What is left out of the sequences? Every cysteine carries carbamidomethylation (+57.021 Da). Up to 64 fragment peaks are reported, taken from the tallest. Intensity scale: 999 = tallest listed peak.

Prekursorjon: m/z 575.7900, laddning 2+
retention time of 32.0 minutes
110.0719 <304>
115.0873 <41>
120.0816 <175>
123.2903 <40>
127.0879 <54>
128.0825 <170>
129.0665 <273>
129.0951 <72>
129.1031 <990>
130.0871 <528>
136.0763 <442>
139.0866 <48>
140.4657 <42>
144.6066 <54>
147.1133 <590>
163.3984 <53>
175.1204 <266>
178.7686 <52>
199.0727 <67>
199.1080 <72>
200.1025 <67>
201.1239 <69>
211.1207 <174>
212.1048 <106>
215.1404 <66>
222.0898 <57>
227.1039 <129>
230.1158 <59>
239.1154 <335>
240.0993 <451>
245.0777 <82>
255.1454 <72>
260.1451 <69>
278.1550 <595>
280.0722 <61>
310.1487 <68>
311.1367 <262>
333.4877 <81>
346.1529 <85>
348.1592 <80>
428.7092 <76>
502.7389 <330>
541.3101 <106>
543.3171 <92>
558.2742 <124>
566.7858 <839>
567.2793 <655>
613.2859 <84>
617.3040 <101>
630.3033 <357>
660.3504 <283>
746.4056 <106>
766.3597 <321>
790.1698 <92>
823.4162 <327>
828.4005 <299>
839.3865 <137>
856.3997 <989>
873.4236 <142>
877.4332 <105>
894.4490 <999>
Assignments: 147.11 y1 +K, 278.16 y2 +M, 660.35 y5 +RPE, 823.42 y6 +Y, 894.45 y7 +A, 873.42 b7, 502.74 b8++ +M, 129.10 y1-H2O, 130.09 y1-NH3, 260.15 y2-H2O, 877.43 y7-NH3, 239.12 b2-H2O, 240.10 b2-NH3, 310.15 b3-H2O, 311.14 b3-NH3, 630.30 b5-NH3, 856.40 b7-NH3, 428.71 b7-NH3++, 566.79 precursor-H2O++, 567.28 precursor-NH3++, 199.11 internal PE-CO, 200.10 internal QA, 227.10 internal PE, 136.08 immonium Y
Peptide candidates: {"QQAYRPEMK": "99%"}
Mods: none
Formula: C49H79N15O15S
Calculated mass: 1149.5601 Da
Explained intensity: 70%
Bonds covered: 5 of 8
Neutral mass: 1149.565 Da
Stretches of unproven order: R5-E7

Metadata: The sample comes from Homo sapiens. Note that fragmentation was by HCD.